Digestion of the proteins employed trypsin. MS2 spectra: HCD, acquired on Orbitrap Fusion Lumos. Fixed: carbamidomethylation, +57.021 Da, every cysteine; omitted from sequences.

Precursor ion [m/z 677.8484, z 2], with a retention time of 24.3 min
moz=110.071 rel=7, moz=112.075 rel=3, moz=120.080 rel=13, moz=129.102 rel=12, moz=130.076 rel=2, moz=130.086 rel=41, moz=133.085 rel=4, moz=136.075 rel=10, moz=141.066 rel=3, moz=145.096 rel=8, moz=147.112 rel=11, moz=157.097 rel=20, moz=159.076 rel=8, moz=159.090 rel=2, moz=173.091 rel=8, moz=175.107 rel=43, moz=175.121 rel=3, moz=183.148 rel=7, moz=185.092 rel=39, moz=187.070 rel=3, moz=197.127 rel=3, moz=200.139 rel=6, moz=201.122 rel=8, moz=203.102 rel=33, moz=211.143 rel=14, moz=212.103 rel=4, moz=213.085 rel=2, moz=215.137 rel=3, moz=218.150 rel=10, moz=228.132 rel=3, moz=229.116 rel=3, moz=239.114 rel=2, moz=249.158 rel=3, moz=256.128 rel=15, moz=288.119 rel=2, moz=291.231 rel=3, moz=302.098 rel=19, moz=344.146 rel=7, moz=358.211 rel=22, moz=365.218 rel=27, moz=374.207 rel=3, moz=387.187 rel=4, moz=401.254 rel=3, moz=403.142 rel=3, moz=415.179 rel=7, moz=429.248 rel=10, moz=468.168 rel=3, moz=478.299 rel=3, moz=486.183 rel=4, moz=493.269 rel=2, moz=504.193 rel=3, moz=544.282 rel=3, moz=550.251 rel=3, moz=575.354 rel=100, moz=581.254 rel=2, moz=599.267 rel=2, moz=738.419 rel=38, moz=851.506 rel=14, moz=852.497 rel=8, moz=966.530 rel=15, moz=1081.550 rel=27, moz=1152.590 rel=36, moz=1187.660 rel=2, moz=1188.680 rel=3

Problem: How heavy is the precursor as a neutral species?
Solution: Using (m/z − 1.00728) × 2, the mass is 1353.682 Da.

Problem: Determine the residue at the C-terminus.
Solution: K, lysine.

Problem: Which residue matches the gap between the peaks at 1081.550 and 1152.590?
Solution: The gap is 71.040, which matches alanine (A), residue mass 71.037.

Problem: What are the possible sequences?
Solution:
1) TTADDLYPLFAK (99%)

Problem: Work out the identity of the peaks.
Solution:
120.080 immonium F
129.102 y1-H2O
130.086 y1-NH3
136.075 immonium Y
145.096 internal TA-CO
147.112 y1
159.076 internal AD-CO
173.091 internal TA
175.107 a2
183.148 internal PL-CO
185.092 b2-H2O
187.070 internal AD
200.139 y2-H2O
201.122 y2-NH3
203.102 b2
211.143 internal PL
218.150 y2
229.116 internal DL
256.128 b3-H2O
288.119 internal TAD
302.098 internal ADD
344.146 internal DDL
358.211 internal PLF
365.218 y3
374.207 internal LYP
403.142 internal TADD
415.179 internal ADDL
429.248 internal PLFA
478.299 y4
486.183 b5-H2O
504.193 b5
575.354 y5
599.267 b6-H2O
738.419 y6
851.506 y7
966.530 y8
1081.550 y9
1152.590 y10

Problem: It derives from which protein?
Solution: Serine/arginine-rich splicing factor SC35 (SC35, Q9FMG4), residues 27 to 38.